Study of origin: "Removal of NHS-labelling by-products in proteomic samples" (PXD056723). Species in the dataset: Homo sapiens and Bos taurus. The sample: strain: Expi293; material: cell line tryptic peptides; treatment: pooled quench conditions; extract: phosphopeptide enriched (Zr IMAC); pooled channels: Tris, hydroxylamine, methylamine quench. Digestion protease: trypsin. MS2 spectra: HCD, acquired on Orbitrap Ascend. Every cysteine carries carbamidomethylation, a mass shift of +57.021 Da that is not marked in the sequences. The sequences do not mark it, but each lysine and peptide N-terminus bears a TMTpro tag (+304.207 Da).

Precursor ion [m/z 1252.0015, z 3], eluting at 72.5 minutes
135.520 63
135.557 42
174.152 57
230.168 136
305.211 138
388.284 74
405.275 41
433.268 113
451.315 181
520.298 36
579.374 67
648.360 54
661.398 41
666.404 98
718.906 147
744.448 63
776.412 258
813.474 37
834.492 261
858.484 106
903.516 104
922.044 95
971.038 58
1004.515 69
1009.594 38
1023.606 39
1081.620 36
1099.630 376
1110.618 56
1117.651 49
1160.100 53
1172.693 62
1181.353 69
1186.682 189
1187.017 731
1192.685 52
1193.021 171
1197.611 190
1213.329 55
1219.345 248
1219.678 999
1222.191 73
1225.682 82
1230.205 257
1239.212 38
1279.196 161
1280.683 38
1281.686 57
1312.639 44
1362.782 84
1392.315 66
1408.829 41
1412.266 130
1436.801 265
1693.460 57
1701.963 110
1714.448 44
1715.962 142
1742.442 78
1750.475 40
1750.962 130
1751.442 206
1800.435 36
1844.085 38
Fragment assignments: y1 +K = 451.315, y2 +Q = 579.374, y3 +S = 666.404, y5 +PA = 834.492, y8 +PVS[+79.9663] = 1197.611, y9 +D = 1312.639, y12^2+ +PVK = 971.038, b1 +Q = 433.268, b2 +S = 520.298, b3 +Q = 648.360, b4 +Q = 776.412, b6 +PM = 1004.515, b7 +K = 1436.801, b7^2+ = 718.906, b14^2+ = 1279.196, y6-H3PO4 = 903.516, y8-H3PO4 = 1099.630, y12-H3PO4^2+ = 922.044, y15-H3PO4^2+ = 1110.618, b10-H3PO4 = 1715.962, b10-H3PO4^2+ = 858.484, b13-H3PO4^2+ = 1172.693, b14-H3PO4^2+ = 1230.205, a1 = 405.275, precursor-H3PO4^3+ = 1219.345, internal-PMK = 661.398, internal-PVKD = 744.448, tag ion = 305.211, precursor-H3PO4^3+ isotope = 1219.678
Ranked matches:
1. QSQQPMKPIS[+79.9663]PVKDPVS[+79.9663]PASQK	99%
Chemical formula: C135[13C]28H275N33[15N]8O51P2S; Calculated mass: 3753.0084 Da; Precursor error: -6.8 ppm; Share of listed intensity explained: 59%; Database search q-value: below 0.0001; From protein: TP53-binding protein 1 (TP53BP1, Q12888); Position in protein: 1085-1106; Organism: Homo sapiens